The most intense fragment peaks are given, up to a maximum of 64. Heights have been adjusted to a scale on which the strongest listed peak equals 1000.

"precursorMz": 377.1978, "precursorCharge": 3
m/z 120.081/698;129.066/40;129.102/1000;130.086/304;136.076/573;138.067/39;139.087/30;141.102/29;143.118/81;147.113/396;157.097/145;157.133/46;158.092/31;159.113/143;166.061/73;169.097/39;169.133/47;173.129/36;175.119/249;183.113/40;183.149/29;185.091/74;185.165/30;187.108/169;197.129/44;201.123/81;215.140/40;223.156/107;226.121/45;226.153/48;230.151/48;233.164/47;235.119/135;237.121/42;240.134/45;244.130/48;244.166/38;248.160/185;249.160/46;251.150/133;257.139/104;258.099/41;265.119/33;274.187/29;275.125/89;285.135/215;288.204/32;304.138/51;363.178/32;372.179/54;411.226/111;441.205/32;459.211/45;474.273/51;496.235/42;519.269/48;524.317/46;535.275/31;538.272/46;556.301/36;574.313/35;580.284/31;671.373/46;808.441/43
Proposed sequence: SPHHFLYTK (very strong)
Modifications: none
Chemical formula: C54H76N14O13
Theoretical neutral mass: 1128.5716 Da
Mass error: -0.1 ppm
Bond coverage: 7 of 8
From protein: Metal transporter (CNNM4, A0A8V0ZES4)
Protein positions: 613-621
Species: Gallus gallus
Peaks accounted for: 120.081 = Imm-F, 129.102 = y(1)-H2O, 130.086 = y(1)-NH3, 136.076 = Imm-Y, 147.113 = y(1), 157.097 = a(2), 185.091 = b(2), 230.151 = y(2)-H2O, 235.119 = internal PH, 237.121 = internal YT-CO, 248.160 = y(2), 257.139 = internal HF-CO, 265.119 = internal YT, 275.125 = internal HH, 285.135 = internal HF, 304.138 = b(3)-H2O, 372.179 = internal PHH, 411.226 = y(3), 441.205 = b(4)-H2O, 459.211 = b(4), 524.317 = y(4), 535.275 = internal HHFL, 671.373 = y(5), 808.441 = y(6)

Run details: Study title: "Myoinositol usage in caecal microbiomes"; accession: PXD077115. Taxon: Gallus gallus. Peptides were produced with trypsin as the protease. Tandem mass spectra were obtained on Q Exactive HF by means of HCD fragmentation.